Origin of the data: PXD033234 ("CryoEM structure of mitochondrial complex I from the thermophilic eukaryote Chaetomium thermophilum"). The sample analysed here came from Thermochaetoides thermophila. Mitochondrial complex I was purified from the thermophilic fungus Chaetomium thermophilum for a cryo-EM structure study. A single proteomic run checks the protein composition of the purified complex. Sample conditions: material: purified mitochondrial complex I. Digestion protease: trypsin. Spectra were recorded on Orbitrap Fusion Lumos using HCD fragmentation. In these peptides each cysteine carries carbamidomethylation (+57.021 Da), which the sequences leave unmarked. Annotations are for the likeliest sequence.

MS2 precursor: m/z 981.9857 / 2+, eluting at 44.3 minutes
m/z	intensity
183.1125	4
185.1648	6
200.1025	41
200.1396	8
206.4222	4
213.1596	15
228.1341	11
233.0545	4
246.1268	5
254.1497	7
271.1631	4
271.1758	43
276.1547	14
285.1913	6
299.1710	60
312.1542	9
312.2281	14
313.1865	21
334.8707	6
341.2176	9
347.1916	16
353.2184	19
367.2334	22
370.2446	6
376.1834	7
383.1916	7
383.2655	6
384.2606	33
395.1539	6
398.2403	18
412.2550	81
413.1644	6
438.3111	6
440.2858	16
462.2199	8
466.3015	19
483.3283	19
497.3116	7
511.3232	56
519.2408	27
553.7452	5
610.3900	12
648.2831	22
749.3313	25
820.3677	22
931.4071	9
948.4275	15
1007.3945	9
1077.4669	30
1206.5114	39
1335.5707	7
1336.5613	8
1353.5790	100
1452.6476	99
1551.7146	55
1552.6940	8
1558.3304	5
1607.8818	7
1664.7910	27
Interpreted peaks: 1353.5790 = y12; 1452.6476 = y13; 412.2550 = b5; 299.1710 = b4; 511.3232 = b6; 1551.7146 = y14; 271.1758 = a4; 200.1025 = b3; 1206.5114 = y11; 384.2606 = a5; 1077.4669 = y10; 519.2408 = y5; 1664.7910 = y15; 749.3313 = y7; 820.3677 = y8; 648.2831 = y6; 483.3283 = a6; 347.1916 = y3; 948.4275 = y9; 213.1596 = int(VL); 276.1547 = y2; 312.2281 = int(VLV); 610.3900 = b7; 228.1341 = int(GAV); 931.4071 = y9-NH3; 341.2176 = int(GAVL); 1336.5613 = y12-NH3; 200.1396 = int(AK); 462.2199 = y4; 376.1834 = int(VFE); 1335.5707 = y12-H2O; 185.1648 = int(VL-CO); 383.2655 = int(AVLV)
ID: AGAVLVVFEEQATEGDAKE
ID confidence: confident, 99%
Other contenders: nothing close
PTMs: none
Molecular formula: C85H135N21O32
Precursor mass error: -0.7 ppm
Share of listed intensity explained: 80%
Bonds covered: 15 of 18
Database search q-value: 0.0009
From protein: Acetyl-CoA hydrolase (CTHT_0015140, G0S1X1)
Location: 1384-1402
Protein's organism: Chaetomium thermophilum
Observed mass: 1961.957 Da
Residues the ladder does not order: A1-A3, K18-E19